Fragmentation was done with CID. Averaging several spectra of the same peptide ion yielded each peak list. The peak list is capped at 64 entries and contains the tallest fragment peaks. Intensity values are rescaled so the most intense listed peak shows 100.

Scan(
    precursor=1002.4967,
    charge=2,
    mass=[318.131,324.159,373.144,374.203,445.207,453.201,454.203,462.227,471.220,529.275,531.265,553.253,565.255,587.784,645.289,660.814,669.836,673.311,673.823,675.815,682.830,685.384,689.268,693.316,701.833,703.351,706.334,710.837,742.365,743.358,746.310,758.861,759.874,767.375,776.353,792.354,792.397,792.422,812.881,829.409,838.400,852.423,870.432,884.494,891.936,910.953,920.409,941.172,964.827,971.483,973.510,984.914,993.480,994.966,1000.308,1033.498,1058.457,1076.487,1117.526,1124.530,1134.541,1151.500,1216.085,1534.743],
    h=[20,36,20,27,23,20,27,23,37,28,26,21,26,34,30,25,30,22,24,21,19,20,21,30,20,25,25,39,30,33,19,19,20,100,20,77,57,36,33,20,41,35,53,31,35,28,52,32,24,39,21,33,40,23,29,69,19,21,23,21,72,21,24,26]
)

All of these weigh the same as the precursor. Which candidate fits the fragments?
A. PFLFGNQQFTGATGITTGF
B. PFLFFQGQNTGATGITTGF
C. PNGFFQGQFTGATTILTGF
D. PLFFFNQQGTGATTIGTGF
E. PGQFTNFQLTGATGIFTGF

Candidate E, PGQFTNFQLTGATGIFTGF. For the b and y ions, the match counts are 2 for A, 2 for B, 2 for C, 2 for D and 11 for E.

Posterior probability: 0.99
Ions assigned:
| m/z | ion |
|---|---|
| 324.159 | y3 |
| 471.220 | y4 |
| 742.365 | y7 |
| 870.432 | y9 |
| 971.483 | y10 |
| 531.265 | b5 |
| 645.289 | b6 |
| 792.354 | b7 |
| 920.409 | b8 |
| 1033.498 | b9 |
| 1134.541 | b10 |
| 453.201 | y4-H2O |
| 852.423 | y9-H2O |
| 1117.526 | b10-NH3 |
| 993.480 | precursor-H2O 2+ |